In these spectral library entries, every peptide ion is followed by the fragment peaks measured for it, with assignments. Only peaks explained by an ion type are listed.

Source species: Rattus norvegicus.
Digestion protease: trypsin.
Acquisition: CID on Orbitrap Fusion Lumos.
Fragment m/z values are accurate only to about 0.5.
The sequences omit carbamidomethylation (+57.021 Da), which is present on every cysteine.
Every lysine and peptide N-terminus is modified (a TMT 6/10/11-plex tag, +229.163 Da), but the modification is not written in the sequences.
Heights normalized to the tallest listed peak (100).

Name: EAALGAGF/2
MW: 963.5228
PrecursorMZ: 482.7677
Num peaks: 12
166.12 19 y1
223.13 41 y2
294.13 5 y3
351.13 18 y4
464.23 9 y5
473.81 100 p-H2O++
501.21 13 b3
614.33 25 b4
615.17 2 b4 iso1
671.38 14 b5
742.41 90 b6
799.45 59 b7
Probability correct: 99%

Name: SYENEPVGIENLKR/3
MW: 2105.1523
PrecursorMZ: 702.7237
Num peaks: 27
317.18 3 b1
380.42 18 y4++
452.34 3 a2
480.16 4 b2
515.42 3 y2-NH3
530.03 6 y7++
609.33 12 b3
628.13 100 y9++
692.70 7 y10++
697.09 42 p-H2O+++
723.33 11 b4
742.48 4 y4-NH3
749.61 18 y11++
814.10 4 y12++
824.38 9 a5
835.28 8 b5-NH3
852.43 45 b5
853.40 18 b5 iso1
871.53 5 y5-NH3
895.65 24 y13++
966.70 44 b13++
1048.58 4 b7
1058.75 3 y7
1105.59 7 b8
1254.77 4 y9
1255.88 3 y9 iso1
1347.71 3 b10
Probability correct: 99%

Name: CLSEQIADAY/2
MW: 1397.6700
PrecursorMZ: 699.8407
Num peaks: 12
253.16 13 y2
368.17 17 y3
421.15 22 y4-H2O
439.21 21 y4
503.23 13 b2
552.28 16 y5
690.89 84 p-H2O++
719.36 16 b4
847.36 71 b5
960.50 100 b6
1031.54 57 b7
1146.61 61 b8
Probability correct: 99%

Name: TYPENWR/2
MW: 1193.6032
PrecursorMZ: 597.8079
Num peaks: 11
331.19 19 b1
344.11 14 y2-NH3
475.20 49 y3
494.29 37 b2
588.75 100 p-H2O++
701.36 28 y5
720.33 60 b4
721.44 23 b4 iso1
834.37 41 b5
864.33 30 y6
1020.46 21 b6
Probability correct: 98%